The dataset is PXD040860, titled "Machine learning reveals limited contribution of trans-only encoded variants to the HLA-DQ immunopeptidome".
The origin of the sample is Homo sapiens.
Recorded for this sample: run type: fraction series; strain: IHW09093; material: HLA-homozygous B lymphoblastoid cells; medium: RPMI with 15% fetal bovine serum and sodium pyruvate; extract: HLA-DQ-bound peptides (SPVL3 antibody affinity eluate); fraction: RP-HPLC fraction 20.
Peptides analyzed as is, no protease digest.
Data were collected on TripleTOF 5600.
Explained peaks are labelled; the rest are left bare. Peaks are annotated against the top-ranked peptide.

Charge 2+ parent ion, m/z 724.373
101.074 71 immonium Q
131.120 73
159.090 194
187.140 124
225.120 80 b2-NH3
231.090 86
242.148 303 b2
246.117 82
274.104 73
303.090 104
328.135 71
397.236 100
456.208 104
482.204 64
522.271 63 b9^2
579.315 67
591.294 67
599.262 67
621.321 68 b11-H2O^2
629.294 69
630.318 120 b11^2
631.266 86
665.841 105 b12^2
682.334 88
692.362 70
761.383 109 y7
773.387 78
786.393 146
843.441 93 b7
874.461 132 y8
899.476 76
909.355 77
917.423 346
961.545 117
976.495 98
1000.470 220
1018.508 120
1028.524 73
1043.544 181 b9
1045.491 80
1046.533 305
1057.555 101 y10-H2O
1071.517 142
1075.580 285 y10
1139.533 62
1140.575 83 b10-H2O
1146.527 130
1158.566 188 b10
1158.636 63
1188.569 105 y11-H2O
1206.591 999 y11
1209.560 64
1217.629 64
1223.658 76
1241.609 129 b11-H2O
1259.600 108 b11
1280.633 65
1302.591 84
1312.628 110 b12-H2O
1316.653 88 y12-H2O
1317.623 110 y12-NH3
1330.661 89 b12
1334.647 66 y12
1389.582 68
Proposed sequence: LQMNSLRAEDTAV
Estimated probability: 99%
Modifications: none
Formula: C59H102N18O22S
Intensity explained: 48%
Backbone bonds with an ion: 10 of 12
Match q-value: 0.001
Neutral mass: 1446.731 Da